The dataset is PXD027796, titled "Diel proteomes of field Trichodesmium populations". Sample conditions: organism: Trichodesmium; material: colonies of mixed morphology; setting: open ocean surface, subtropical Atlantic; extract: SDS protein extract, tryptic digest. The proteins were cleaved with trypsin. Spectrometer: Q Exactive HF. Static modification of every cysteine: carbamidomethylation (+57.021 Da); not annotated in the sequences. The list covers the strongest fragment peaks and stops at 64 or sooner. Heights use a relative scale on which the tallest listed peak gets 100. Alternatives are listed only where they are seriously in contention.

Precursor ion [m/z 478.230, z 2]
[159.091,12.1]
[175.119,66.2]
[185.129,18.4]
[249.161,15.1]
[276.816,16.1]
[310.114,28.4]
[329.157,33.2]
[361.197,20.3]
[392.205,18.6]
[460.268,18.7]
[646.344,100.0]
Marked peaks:
y1	175.119
y2	361.197
y3	460.268
y4	646.344
y5(2+)	392.205
b3	310.114
immonium W	159.091
Possible sequences:
- GDHWVWR	confident
Modified residues: none | Molecular formula: C45H58N14O10 | Theoretical neutral mass: 954.4460 Da